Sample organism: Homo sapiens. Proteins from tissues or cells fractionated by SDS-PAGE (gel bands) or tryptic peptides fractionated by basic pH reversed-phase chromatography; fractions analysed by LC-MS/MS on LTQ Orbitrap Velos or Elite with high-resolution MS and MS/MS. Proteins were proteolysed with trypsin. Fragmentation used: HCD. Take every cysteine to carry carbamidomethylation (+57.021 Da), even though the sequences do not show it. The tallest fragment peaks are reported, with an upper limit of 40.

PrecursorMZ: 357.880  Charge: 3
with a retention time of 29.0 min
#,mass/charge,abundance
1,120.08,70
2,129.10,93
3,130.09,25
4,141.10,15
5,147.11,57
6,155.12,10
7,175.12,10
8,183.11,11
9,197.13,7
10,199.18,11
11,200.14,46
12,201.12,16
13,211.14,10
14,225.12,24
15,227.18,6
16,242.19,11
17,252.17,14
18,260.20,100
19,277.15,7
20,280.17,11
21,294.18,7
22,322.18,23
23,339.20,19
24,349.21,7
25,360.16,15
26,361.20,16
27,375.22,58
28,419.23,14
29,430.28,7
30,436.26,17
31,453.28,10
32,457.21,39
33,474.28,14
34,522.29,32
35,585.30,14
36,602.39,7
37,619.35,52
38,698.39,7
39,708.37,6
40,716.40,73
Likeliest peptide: NIKPPFDLK
Certainty: 99%
Close rivals: -
Elemental formula: C51H82N12O13
Matched intensity: 73%
Backbone bonds with an ion: 6 of 8
Protein match: FYN-binding protein 1 (FYB1, O15117)
Precursor neutral mass: 1070.618 Da
Assigned peaks: y1 (147.11), y2 (260.20), y3 (375.22), y4 (522.29), y5 (619.35), y6 (716.40), b4 (453.28), y1-H2O (129.10), y1-NH3 (130.09), y2-H2O (242.19), y6-H2O (698.39), b3-NH3 (339.20), b4-NH3 (436.26), a2 (200.14), internal PFD (360.16), internal PPFD (457.21), Imm-F (120.08)